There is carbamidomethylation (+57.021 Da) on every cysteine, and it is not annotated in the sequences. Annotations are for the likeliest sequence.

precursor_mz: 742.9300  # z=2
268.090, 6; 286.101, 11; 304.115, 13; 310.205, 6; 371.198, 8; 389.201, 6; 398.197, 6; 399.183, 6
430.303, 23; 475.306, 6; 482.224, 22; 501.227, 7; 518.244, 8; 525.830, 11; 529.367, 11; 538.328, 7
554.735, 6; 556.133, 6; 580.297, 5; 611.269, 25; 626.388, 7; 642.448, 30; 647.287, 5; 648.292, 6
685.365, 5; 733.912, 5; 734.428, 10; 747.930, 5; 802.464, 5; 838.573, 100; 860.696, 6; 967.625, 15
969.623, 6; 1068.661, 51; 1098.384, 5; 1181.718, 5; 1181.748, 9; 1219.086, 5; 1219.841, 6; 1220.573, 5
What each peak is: 838.573 -> y8, 1068.661 -> y10, 642.448 -> y6, 430.303 -> y4, 967.625 -> y9, 304.115 -> b3, 525.830 -> y10-H2O++, 286.101 -> b3-H2O, 529.367 -> y5, 734.428 -> p-NH3++, 1181.748 -> y11, 518.244 -> b5, 626.388 -> y12-NH3++, 389.201 -> internal-SSLT, 399.183 -> b4-H2O, 475.306 -> y9-H2O++, 647.287 -> b6
Best candidate: ESSLTEPVIVGLLK (prob. 0.99)
Calculated mass: 1483.8498 Da
Error: -2.9 ppm
Cleavages seen: 7 of 13
Neutral mass: 1483.845 Da
Order not fixed by the main ion series: E1-S3, P7-V8, G11-K14

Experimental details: Organism: Homo sapiens. Recorded for this sample: strain: FreeStyle 293-F; material: cells; treatment: vehicle (DMSO); time: 10 min. Digest: trypsin.